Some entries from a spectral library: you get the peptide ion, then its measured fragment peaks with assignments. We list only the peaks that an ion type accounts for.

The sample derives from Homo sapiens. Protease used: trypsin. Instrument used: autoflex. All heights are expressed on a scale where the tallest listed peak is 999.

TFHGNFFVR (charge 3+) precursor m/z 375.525
274.190   335 = y2
386.179   375 = b3
404.226   496 = y3-NH3
421.257   567 = y3
426.193   223 = b7^2
443.202   621 = b4
466.204   225 = GNFF internal
557.244   883 = b5
665.341   216 = y5-NH3
682.365   309 = y5
722.358   455 = y6-NH3
739.393   999 = y6
Probability: 0.95

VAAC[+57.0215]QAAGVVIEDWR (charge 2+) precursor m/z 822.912
360.136   133 = AC[+57.0215]Q internal
402.188   129 = b4
530.236   406 = b5
573.280   114 = a6
601.277   295 = b6
605.262   163 = y4
672.309   351 = b7
718.347   492 = y5
729.341   257 = b8
737.859   163 = y13^2
800.406   104 = y6-NH3
811.386   112 = b9-NH3
814.410   158 = prec-NH3^2
817.419   822 = y6
828.399   400 = b9
916.497   175 = y7
927.476   92 = b10
973.510   693 = y8
1044.548   999 = y9
1115.583   361 = y10
Probability: 0.99